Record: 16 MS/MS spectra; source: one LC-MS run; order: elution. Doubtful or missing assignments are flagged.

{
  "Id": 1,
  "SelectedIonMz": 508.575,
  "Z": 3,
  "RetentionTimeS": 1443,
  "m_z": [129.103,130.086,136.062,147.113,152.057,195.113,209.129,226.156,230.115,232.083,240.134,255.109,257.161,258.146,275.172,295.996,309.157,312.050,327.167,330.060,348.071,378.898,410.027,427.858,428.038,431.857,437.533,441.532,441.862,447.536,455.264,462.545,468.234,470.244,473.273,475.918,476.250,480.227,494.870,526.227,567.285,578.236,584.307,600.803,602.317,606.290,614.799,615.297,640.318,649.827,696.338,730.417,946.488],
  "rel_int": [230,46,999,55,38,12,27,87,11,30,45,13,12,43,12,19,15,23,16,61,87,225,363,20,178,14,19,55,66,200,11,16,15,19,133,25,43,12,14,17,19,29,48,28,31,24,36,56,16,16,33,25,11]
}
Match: KPS[+79.9663]NASEKEPTQK (confidence 98%)
Peaks accounted for:
y1 +K	147.113
y2 +Q	275.172
y4 +PT	473.273
y5 +E	602.317
y6 +K	730.417
y8 +SE	946.488
b2 +KP	226.156
b5 +S[+79.9663]NA	578.236
b9^2	526.227
y1-H2O	129.103
y1-NH3	130.086
y2-H2O	257.161
y2-NH3	258.146
y4-H2O	455.264
y5-H2O	584.307
y11-H3PO4^2	600.803
b2-NH3	209.129
b7-H3PO4	696.338
b12-H3PO4^2	640.318
precursor-H3PO4^3	475.918
precursor-H3PO4^3 13C	476.250

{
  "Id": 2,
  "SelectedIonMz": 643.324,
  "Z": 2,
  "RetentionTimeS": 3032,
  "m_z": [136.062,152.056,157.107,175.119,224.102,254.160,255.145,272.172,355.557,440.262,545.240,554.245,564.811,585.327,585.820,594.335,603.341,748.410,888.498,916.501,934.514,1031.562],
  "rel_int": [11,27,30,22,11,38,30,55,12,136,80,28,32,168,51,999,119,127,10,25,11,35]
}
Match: RPGAPSLS[+79.9663]PAPR (confidence 45%) or RPGAPS[+79.9663]LSPAPR (confidence 45%)
Too few site-determining ions to place the modification firmly.
Peaks accounted for (best match):
y1 +R	175.119
y2 +P	272.172
y4 +PA	440.262
b2 +RP	254.160
y1-H2O	157.107
y2-NH3	255.145
y10-H3PO4	934.514
y11-H3PO4	1031.562
b8-H3PO4	748.410
b10-H3PO4	916.501
precursor-H3PO4^2	594.335

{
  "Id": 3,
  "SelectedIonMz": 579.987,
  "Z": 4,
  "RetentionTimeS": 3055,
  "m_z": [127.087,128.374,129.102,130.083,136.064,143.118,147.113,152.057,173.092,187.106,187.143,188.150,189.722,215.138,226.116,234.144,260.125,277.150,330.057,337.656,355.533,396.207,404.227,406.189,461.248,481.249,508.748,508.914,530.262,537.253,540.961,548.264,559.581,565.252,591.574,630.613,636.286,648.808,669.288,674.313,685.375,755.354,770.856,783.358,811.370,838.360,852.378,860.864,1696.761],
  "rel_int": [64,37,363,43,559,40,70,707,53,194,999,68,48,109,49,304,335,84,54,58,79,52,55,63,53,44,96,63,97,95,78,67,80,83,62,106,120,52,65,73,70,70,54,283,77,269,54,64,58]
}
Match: TLDVS[+79.9663]T[+79.9663]DEEDKIHHSSESK (confidence 70%) or T[+79.9663]LDVS[+79.9663]TDEEDKIHHSSESK (confidence 10%)
Too few site-determining ions to place the modification firmly.
Peaks accounted for (best match):
y1 +K	147.113
y2 +S	234.144
y5 +SSE	537.253
y6 +H	674.313
y6^2	337.656
y7 +H	811.370
y7^2	406.189
y11^2	648.808
y13^2 +DE	770.856
b2 +TL	215.138
y1-H2O	129.102
y3-H2O^2	173.092
y5-H2O^2	260.125
a2	187.143

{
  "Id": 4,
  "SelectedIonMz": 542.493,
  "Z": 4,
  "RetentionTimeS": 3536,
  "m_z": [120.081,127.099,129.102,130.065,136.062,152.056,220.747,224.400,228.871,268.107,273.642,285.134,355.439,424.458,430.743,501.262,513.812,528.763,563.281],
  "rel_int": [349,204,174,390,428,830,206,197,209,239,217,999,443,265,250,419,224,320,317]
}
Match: FHSPSTTWS[+79.9663]PNKDTPQEK (confidence 45%) or FHSPSTTWSPNKDT[+79.9663]PQEK (confidence 5%)
Too few site-determining ions to place the modification firmly.
Peaks accounted for (best match):
y4	501.262
y9^2	528.763
b2 +FH	285.134
y1-H2O	129.102
y10-H3PO4^2	563.281
Imm-F	120.081

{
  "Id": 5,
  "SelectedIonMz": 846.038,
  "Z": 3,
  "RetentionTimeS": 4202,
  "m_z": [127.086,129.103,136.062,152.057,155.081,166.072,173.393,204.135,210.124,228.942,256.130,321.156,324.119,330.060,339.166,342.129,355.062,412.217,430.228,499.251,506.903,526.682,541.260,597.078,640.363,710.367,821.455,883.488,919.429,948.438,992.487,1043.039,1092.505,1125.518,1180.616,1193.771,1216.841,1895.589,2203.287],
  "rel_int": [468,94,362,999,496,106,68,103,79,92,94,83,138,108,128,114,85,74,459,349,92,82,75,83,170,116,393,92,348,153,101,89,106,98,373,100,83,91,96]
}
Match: GPTTGEGALDLSDVHS[+79.9663]PPKS[+79.9663]PEGK (confidence 85%) or GPTTGEGALDLS[+79.9663]DVHSPPKS[+79.9663]PEGK (confidence 5%)
Too few site-determining ions to place the modification firmly.
Peaks accounted for (best match):
y2 +GK	204.135
y4 +PE	430.228
y8	919.429
b2 +GP	155.081
b3 +T	256.130
y1-H2O	129.103
y4-H2O	412.217
y5-H3PO4	499.251
y8-H3PO4	821.455
y10-H3PO4	1125.518
b4-H2O	339.166
a2	127.086

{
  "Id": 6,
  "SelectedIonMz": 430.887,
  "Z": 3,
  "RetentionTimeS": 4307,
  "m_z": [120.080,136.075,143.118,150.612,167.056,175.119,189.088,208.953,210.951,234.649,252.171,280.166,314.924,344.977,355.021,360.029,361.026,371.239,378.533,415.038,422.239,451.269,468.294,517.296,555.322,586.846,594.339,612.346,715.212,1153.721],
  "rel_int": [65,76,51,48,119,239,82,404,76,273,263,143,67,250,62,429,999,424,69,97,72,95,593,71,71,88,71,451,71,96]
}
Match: STS[+79.9663]PIIGSPPVR (confidence 90%)
Peaks accounted for:
y1 +R	175.119
y3 +PV	371.239
y4 +P	468.294
y4^2	234.649
y5 +S	555.322
y6 +G	612.346
b2 +ST	189.088
y4-NH3	451.269
y6-H2O	594.339

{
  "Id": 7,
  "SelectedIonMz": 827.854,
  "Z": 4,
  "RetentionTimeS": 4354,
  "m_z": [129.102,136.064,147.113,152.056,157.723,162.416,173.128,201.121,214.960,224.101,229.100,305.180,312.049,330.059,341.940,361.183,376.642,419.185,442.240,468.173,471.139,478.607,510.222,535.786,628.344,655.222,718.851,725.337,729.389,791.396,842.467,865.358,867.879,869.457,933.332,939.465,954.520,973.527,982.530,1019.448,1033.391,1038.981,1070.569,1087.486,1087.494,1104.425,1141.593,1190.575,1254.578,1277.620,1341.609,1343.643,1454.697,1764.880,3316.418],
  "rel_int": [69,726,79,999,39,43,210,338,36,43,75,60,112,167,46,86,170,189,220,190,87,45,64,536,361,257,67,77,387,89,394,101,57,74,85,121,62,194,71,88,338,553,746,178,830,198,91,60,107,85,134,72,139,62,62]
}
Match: S[+79.9663]PHS[+79.9663]PSPIATPPSQSSSC[+57.0215]SDAPMLSTVHSAK (confidence 70%) or SPHS[+79.9663]PS[+79.9663]PIATPPSQSSSC[+57.0215]SDAPMLSTVHSAK (confidence 15%) or S[+79.9663]PHSPS[+79.9663]PIATPPSQSSSC[+57.0215]SDAPMLSTVHSAK (confidence 10%)
Too few site-determining ions to place the modification firmly.
Peaks accounted for (best match):
y1 +K	147.113
y3 +SA	305.180
y4 +H	442.240
y7 +STV	729.389
y8 +L	842.467
y9 +M	973.527
y10 +P	1070.569
y10^2	535.786
y11 +A	1141.593
y13 +SD	1343.643
y20^2	1038.981
y21^2 +P	1087.494
y21^3	725.337
y1-H2O	129.102
y2-NH3	201.121
b4-H3PO4	471.139
b6-H3PO4	655.222
b7-H3PO4^2	376.642
b8-H3PO4	865.358
internal PM	229.100

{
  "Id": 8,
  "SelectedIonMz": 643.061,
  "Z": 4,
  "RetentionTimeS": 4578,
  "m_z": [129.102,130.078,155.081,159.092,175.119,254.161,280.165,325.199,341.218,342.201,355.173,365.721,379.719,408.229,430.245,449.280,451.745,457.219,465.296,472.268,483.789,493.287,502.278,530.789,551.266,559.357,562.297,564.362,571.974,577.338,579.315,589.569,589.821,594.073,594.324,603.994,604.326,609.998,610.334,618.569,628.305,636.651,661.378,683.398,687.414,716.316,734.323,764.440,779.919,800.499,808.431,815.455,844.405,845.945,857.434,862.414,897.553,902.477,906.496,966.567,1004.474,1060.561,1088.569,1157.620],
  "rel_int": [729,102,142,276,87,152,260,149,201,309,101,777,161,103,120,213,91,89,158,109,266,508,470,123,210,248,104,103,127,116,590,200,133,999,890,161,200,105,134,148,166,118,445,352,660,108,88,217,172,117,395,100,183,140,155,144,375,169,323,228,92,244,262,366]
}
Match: RPAPAVS[+79.9663]PGSWKPGPPGS[+79.9663]PRPWK (confidence 99%)
Peaks accounted for:
y3 +PWK	430.245
y5 +PR	683.398
y5^2	342.201
y8 +PGS[+79.9663]	1004.474
y9^2 +P	551.266
y11^2 +PG	628.305
b2 +RP	254.161
b3 +A	325.199
b5 +PA	493.287
b9^2	457.219
y1-H2O	129.102
y8-H3PO4	906.496
y9-H3PO4^2	502.278
y10-H3PO4	1060.561
y10-H3PO4^2	530.789
y11-H3PO4	1157.620
y11-H3PO4^2	579.315
y14-H3PO4^2	779.919
y15-H3PO4^2	808.431
b7-H3PO4	661.378
b8-H3PO4^2	379.719
b9-H3PO4	815.455
b9-H3PO4^2	408.229
b10-H3PO4	902.477
b10-H3PO4^2	451.745
b11-H3PO4	1088.569
a5	465.296
precursor-H3PO4^4	618.569
internal PG	155.081
Imm-W	159.092

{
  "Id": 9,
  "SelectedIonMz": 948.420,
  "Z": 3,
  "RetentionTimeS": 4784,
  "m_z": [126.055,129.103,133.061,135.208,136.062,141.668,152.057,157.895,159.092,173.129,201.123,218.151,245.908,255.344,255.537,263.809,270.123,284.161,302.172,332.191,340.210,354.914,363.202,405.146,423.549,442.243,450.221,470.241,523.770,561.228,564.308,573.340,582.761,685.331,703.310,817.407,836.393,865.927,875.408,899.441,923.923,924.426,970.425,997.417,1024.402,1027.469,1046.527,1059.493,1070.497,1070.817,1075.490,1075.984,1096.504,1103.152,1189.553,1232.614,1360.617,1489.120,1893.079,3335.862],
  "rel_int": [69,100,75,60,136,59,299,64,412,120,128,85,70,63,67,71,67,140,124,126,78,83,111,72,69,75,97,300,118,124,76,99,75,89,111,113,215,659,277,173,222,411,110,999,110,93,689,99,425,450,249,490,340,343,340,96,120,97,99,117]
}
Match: GGPTSHPS[+79.9663]PVPPPASS[+79.9663]PSPLSGSALC[+57.0215]GGK (confidence 25%) or GGPTSHPS[+79.9663]PVPPPASSPS[+79.9663]PLSGSALC[+57.0215]GGK (confidence 15%) or GGPTSHPS[+79.9663]PVPPPAS[+79.9663]SPSPLSGSALC[+57.0215]GGK (confidence 10%)
Too few site-determining ions to place the modification firmly.
Peaks accounted for (best match):
y9	836.393
y11 +PL	1046.527
y11^2	523.770
y19^2	923.923
b10	997.417
y1-H2O	129.103
b8-H3PO4	703.310
b10-H3PO4	899.441
b10-H3PO4^2	450.221
b22-H3PO4^2	1027.469
internal PPPA	363.202
y19^2 13C	924.426

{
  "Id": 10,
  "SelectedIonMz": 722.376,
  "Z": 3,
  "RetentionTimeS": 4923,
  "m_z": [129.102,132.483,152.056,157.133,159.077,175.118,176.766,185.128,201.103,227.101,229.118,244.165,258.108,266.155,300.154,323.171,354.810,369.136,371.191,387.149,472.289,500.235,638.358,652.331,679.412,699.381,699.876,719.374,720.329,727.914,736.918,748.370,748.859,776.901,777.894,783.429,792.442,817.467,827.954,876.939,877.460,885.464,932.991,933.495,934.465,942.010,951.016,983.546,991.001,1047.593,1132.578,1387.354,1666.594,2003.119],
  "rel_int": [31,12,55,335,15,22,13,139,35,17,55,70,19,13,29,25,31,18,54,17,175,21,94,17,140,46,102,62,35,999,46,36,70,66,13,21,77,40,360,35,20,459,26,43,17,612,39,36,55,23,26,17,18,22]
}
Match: AILDAEPGPRPALQPS[+79.9663]PSIR (confidence 98%)
Peaks accounted for:
y1 +R	175.118
y4 +PSI	472.289
y12^2	699.876
y14^2 +PG	776.901
y16^2 +AE	876.939
y17^2 +D	934.465
y18^2 +L	991.001
b2 +AI	185.128
y6-H3PO4	638.358
y10-H3PO4	1047.593
y13-H2O^2	719.374
y14-H3PO4^2	727.914
y15-H3PO4^2	792.442
y16-H3PO4^2	827.954
y17-H3PO4^2	885.464
y18-H3PO4^2	942.010
a2	157.133
internal EP	227.101
internal LD	229.118
internal LDA	300.154

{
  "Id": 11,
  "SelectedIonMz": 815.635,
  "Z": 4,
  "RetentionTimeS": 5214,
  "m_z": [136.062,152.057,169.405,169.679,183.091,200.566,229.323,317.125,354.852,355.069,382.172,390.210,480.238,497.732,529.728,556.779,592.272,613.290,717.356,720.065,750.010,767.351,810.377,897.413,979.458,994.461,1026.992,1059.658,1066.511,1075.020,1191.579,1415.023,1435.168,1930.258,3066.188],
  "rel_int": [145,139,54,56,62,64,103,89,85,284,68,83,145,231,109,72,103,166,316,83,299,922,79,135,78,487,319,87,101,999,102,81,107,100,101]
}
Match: MGQAPSQSLLPPAQDQPRS[+79.9663]PVPSAFSDQSR (confidence 60%)
Peaks accounted for:
y3 +QSR	390.210
y5 +SD	592.272
y7 +AF	810.377
y8 +S	897.413
y9 +P	994.461
y9^2	497.732
b3 +MGQ	317.125
y20-H3PO4^2	1075.020

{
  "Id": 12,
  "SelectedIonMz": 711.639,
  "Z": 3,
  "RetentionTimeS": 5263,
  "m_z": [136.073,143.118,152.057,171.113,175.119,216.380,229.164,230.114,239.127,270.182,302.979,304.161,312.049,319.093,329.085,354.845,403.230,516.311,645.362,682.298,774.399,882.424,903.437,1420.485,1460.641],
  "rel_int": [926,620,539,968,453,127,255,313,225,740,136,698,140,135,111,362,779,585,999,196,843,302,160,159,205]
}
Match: GLVAAYS[+79.9663]GDSDNEEELVER (confidence 45%) or GLVAAYSGDS[+79.9663]DNEEELVER (confidence 45%) or GLVAAY[+79.9663]SGDSDNEEELVER (confidence 5%)
Too few site-determining ions to place the modification firmly.
Peaks accounted for (best match):
y1 +R	175.119
y2 +E	304.161
y3 +V	403.230
y4 +L	516.311
y5 +E	645.362
y6 +E	774.399
y7 +E	903.437
b2 +GL	171.113
b3 +V	270.182
y13-H3PO4	1460.641
a2	143.118
Imm-Y	136.073

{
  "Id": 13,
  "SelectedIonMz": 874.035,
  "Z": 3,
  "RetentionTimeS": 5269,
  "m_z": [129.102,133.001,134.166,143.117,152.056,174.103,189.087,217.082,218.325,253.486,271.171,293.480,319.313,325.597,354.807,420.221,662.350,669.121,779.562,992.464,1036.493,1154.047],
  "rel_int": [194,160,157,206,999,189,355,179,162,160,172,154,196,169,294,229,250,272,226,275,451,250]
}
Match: SEDS[+79.9663]LLRNSDEEESASESELWK (confidence 30%) or SEDSLLRNS[+79.9663]DEEESASESELWK (confidence 25%)
Too few site-determining ions to place the modification firmly.
Peaks accounted for (best match):
y5	662.350
y9	1036.493
b2 +SE	217.082
y1-H2O	129.102
a2	189.087

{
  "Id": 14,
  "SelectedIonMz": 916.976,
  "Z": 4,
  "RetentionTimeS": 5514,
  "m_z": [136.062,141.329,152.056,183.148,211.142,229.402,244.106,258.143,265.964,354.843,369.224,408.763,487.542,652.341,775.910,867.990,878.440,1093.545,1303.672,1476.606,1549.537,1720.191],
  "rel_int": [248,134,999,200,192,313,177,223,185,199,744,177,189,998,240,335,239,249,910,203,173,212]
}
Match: VASPLS[+79.9663]PTSLTHTSRPPAALTPVPLSQGDLSHPPR (confidence 20%) or VASPLSPTSLTHTSRPPAALT[+79.9663]PVPLSQGDLSHPPR (confidence 15%) or VASPLSPTS[+79.9663]LTHTSRPPAALTPVPLSQGDLSHPPR (confidence 5%) or VASPLSPTSLTHTS[+79.9663]RPPAALTPVPLSQGDLSHPPR (confidence 5%)
Too few site-determining ions to place the modification firmly.
Peaks accounted for (best match):
y3 +PPR	369.224
y8	878.440
y10 +SQ	1093.545
y12 +PL	1303.672
y12^2	652.341
b3 +VAS	258.143
internal PL-CO	183.148
internal PL	211.142

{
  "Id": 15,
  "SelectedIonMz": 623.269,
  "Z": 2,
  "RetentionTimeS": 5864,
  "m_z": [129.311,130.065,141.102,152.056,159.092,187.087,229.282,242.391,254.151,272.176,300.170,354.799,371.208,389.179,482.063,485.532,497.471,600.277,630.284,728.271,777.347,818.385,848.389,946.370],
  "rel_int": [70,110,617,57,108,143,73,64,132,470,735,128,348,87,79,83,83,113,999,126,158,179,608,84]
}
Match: LWAFPSDS[+79.9663]SR (confidence 35%) or LWAFPSDSS[+79.9663]R (confidence 30%) or LWAFPS[+79.9663]DSSR (confidence 25%)
Too few site-determining ions to place the modification firmly.
Peaks accounted for (best match):
y6	728.271
y8 +AF	946.370
b2 +LW	300.170
b3 +A	371.208
y6-H3PO4	630.284
y7-H3PO4	777.347
y7-H3PO4^2	389.179
y8-H3PO4	848.389
a2	272.176
Imm-W	159.092

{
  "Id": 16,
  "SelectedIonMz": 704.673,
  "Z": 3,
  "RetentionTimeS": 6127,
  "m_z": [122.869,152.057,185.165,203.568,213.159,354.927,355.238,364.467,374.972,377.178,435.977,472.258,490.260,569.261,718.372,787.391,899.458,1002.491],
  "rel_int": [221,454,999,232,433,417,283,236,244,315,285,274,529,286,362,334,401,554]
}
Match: LVAAASPSAMLSQS[+79.9663]LDLSDR (confidence 85%) or LVAAASPSAMLS[+79.9663]QSLDLSDR (confidence 5%)
Too few site-determining ions to place the modification firmly.
Peaks accounted for (best match):
y3 +SDR	377.178
y4 +L	490.260
y6 +LD	718.372
b2 +LV	213.159
b4 +AA	355.238
b10	899.458
y7-H3PO4	787.391
y9-H3PO4	1002.491
a2	185.165

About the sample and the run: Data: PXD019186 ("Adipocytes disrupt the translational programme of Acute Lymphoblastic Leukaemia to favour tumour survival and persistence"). This sample is of Homo sapiens origin. Recorded for this sample: strain: Nalm-6; material: leukaemia cells isolated from co-culture; health: acute lymphoblastic leukaemia; medium: RPMI 1640 with 10% FBS; extract: phosphopeptides (TiO2 enrichment). Proteolysis was carried out with trypsin. Mass spectrometer: Q Exactive.